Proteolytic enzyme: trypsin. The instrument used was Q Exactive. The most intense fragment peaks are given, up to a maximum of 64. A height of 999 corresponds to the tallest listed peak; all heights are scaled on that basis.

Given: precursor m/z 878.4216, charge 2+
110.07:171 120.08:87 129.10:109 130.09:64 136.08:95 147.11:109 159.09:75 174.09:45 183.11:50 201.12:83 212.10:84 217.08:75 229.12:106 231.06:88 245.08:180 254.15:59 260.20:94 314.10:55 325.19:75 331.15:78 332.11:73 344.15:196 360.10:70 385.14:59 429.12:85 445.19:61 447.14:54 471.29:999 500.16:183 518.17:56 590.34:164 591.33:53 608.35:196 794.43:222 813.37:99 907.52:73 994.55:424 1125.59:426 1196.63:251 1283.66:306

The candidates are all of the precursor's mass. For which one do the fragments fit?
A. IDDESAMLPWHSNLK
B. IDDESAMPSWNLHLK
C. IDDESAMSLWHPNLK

Answer: C (IDDESAMSLWHPNLK). The b and y ions that match come to 8 for A, 8 for B and 12 for C.

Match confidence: 0.99
Assigned peaks: 110.07 (H immonium); 129.10 (y1-H2O); 130.09 (y1-NH3); 147.11 (y1); 159.09 (W immonium); 201.12 (a2); 212.10 (PN internal); 217.08 (ES internal); 229.12 (b2); 231.06 (DD internal); 245.08 (DE internal); 260.20 (y2); 314.10 (DES-H2O internal); 325.19 (PNL internal); 332.11 (DES internal); 344.15 (b3); 360.10 (DDE internal); 447.14 (DDES internal); 471.29 (y4); 591.33 (y5-NH3); 608.35 (y5); 794.43 (y6); 813.37 (y14-NH3++); 907.52 (y7); 994.55 (y8); 1125.59 (y9); 1196.63 (y10); 1283.66 (y11)